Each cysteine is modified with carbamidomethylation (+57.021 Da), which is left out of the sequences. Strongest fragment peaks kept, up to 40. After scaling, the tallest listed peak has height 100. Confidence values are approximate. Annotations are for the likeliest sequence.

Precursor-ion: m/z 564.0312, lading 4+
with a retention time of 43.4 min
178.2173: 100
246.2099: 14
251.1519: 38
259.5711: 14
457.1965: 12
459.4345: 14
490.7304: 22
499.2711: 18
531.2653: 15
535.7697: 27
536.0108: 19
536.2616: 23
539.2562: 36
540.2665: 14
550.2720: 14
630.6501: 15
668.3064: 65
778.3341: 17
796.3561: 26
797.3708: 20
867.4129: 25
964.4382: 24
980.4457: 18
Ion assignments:
- b2, 251.1519
- y4, 539.2562
- y5, 668.3064
- y6-H2O, 778.3341
- y6, 796.3561
- y8, 964.4382
Top hit: IHIDRGPEEK(gg)PAQESNYR 90%
PTMs: a diglycine remnant of ubiquitin on K10
Molecular formula: C95H149N31O33
Calculated mass: 2252.0934 Da
Matched intensity: 35%
Backbone bonds with an ion: 5 of 17
Source protein: Sodium-dependent phosphate transporter 2 (SLC20A2, Q08357)
Position in protein: 361-378
Organism: Homo sapiens
Observed mass: 2252.096 Da
Stretches of unproven order: I1-H2, I3-K10, P11-A12, S15-R18

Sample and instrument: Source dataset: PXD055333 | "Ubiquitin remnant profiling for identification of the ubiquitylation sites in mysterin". The sample comes from Homo sapiens. The sample: strain: HEK293T; material: cells; genotype: mysterin RING finger and RZ finger mutant (H4014N/H4509A) overexpression; extract: K-ε-GG ubiquitin remnant peptide enrichment. The peptides come from proteins digested with trypsin. Acquisition: HCD on Orbitrap Fusion Lumos.